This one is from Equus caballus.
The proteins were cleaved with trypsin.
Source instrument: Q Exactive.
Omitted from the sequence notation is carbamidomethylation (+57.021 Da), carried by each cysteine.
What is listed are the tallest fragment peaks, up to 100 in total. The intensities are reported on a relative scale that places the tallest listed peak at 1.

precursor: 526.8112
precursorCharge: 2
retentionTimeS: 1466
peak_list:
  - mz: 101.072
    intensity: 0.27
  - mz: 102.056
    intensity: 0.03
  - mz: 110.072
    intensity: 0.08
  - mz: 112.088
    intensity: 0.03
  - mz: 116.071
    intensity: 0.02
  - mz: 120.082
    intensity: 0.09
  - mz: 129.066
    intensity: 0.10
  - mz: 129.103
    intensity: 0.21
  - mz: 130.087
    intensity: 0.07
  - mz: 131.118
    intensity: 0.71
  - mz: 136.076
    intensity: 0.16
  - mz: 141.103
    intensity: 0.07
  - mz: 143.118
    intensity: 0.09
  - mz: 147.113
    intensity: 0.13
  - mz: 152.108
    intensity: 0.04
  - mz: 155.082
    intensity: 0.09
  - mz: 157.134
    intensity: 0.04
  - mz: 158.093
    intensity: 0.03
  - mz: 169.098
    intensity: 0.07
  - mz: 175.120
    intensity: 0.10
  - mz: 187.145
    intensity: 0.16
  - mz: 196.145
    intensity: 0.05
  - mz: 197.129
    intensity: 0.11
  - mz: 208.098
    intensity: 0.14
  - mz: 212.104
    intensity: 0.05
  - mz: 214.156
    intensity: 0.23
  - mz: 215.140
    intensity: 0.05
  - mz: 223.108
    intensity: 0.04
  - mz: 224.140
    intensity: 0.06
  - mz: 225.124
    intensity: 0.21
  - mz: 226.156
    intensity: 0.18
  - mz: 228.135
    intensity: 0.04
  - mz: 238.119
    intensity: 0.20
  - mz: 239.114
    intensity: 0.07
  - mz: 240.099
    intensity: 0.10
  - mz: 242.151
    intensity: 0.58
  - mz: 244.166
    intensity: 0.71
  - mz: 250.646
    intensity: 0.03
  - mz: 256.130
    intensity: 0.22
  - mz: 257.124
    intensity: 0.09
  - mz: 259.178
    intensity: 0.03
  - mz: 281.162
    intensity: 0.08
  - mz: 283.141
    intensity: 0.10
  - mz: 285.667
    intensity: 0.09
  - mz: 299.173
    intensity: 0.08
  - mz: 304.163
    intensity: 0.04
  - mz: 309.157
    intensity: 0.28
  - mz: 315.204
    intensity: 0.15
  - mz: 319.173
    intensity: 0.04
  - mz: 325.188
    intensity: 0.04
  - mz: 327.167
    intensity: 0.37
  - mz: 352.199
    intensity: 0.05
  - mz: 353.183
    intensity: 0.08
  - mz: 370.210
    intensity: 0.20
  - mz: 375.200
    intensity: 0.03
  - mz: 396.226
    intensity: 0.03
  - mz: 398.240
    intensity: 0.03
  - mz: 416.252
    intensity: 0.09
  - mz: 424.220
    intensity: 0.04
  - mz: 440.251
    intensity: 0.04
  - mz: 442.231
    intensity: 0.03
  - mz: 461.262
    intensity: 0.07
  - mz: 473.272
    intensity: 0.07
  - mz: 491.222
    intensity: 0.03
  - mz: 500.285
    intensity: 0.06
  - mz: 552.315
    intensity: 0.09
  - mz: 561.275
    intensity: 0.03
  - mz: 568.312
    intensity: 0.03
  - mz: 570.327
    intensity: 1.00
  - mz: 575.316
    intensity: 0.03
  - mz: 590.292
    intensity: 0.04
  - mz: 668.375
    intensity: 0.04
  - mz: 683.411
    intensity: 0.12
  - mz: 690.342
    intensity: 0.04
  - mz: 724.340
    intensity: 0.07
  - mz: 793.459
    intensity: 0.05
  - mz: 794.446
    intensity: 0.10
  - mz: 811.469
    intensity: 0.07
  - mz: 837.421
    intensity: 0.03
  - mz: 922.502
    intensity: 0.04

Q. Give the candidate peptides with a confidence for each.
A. LQQIPGTAPK (99%)

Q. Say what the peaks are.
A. 101.072 (immonium Q); 129.103 (y1-H2O+); 130.087 (y1-NH3+); 141.103 (int(AP-CO)); 147.113 (y1+); 155.082 (int(PG)); 169.098 (int(AP)); 214.156 (a2+); 224.140 (b2-H2O+); 225.124 (b2-NH3+); 226.156 (y2-H2O+); 228.135 (y5-H2O++); 238.119 (int(PGT-H2O)); 242.151 (b2+); 244.166 (y2+); 256.130 (int(PGT)); 257.124 (int(QQ)); 285.667 (y6++); 315.204 (y3+); 327.167 (int(PGTA)); 352.199 (b3-H2O+); 353.183 (b3-NH3+); 370.210 (b3+); 396.226 (int(QIPG)); 398.240 (y4-H2O+); 416.252 (y4+); 424.220 (int(PGTAP)); 461.262 (y9-H2O++); 473.272 (y5+); 552.315 (y6-H2O+); 570.327 (y6+); 683.411 (y7+); 793.459 (y8-H2O+); 794.446 (y8-NH3+); 811.469 (y8+); 922.502 (y9-NH3+)

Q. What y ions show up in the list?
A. y1, y2, y3, y4, y5, y6, y7 and y8.

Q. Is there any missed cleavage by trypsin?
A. Count: 0.

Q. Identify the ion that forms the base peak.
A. m/z: 570.327 | Ion: y6+ | Description: the last 6 residues (PGTAPK), charge 1+